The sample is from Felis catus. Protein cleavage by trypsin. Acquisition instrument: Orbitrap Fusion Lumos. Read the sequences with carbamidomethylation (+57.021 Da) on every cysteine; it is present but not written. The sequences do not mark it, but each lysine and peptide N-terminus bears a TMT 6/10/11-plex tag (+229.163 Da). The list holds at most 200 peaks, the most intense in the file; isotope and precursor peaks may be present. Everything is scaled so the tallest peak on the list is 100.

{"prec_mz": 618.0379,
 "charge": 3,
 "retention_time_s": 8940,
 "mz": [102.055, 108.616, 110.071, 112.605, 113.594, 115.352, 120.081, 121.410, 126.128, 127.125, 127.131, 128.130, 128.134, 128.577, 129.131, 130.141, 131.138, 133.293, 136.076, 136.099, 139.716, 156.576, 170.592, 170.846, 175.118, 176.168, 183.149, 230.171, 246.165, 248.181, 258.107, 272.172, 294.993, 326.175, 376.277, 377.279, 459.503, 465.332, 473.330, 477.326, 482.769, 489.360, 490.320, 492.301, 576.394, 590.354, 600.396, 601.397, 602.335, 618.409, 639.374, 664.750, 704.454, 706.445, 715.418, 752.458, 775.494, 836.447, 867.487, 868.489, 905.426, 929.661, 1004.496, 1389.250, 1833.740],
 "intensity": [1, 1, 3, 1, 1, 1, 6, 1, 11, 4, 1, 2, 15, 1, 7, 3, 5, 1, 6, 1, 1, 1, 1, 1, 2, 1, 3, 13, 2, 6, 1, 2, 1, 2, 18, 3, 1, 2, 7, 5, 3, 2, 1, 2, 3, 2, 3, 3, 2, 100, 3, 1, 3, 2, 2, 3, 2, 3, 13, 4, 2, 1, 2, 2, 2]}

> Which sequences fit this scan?
#1 YVFLDPLAGAVTK, probability 99%

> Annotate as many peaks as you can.
120.081	F immonium
126.128	reporter
127.125	reporter
127.131	reporter
128.130	reporter
128.134	reporter
129.131	reporter
130.141	reporter
131.138	reporter
136.076	Y immonium
230.171	whole tag
326.175	LDP internal
376.277	y1
377.279	y1 iso1
477.326	y2
492.301	b2
576.394	y3
639.374	b3
704.454	y5
752.458	b4
775.494	y6
867.487	b5
868.489	b5 iso1

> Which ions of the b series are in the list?
b2, b3, b4 and b5.

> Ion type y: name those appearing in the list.
y1, y2, y3, y5 and y6.